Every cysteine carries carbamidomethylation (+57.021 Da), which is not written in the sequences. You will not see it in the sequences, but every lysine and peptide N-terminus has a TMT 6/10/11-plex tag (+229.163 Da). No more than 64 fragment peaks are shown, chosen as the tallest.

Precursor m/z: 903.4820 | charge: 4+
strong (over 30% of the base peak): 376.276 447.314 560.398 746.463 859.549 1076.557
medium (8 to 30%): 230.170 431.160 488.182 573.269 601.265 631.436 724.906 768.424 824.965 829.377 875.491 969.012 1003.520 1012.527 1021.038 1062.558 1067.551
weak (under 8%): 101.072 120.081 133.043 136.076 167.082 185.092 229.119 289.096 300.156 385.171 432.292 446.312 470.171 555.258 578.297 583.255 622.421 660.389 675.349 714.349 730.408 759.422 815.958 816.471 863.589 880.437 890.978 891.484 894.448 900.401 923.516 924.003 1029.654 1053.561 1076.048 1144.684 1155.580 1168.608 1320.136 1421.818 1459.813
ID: YLKPETEESLCQSQPSMDGILDAIAK
Match confidence: 99%
Modified residues: only the fixed ones
Formula: C149[13C]12H263N34[15N]3O51S2
Explained intensity: 81%
Cleavages seen: 18 of 25
Protein: Exocyst complex component 3 (Exoc3, Q62825)
Organism: Rattus norvegicus
Precursor neutral mass: 3609.899 Da
Order not shown by the fragments: Y1-K3, P4-E7, C11-Q12, P15-S16
Identified fragments: 447.31 is y2, 1076.56 is b14^2+, 376.28 is y1, 560.40 is y3, 746.46 is y5, 859.55 is y6, 1067.55 is b14-18^2+, 631.44 is y4, 824.97 is b10^2+, 969.01 is b12^2+, 431.16 is internal PSMD, 1012.53 is b13^2+, 768.42 is b9^2+, 488.18 is internal PSMDG, 230.17 is whole tag, 601.27 is internal PSMDGI, 724.91 is b8^2+, 1003.52 is b13-18^2+, 660.39 is b7^2+, 1459.81 is y12, 1029.65 is y8, 1320.14 is b19^2+, 815.96 is b10-18^2+, 289.10 is internal CQ, 730.41 is y12^2+, 136.08 is Imm-Y, 133.04 is Imm-C(cam), 101.07 is Imm-Q, 1144.68 is y9, 185.09 is internal PS, 300.16 is internal LDA, 759.42 is b9-18^2+, 167.08 is internal PS-18, 1168.61 is b16^2+, 229.12 is internal LD, 432.29 is b3^2+

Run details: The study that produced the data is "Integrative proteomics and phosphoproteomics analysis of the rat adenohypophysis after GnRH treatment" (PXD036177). Source species: Rattus norvegicus. Sample details: material: adenohypophysis; multiplexed conditions: negative control and GnRH (gonadorelin) treated. Protease for the digest: trypsin. Setup: Q Exactive HF, HCD.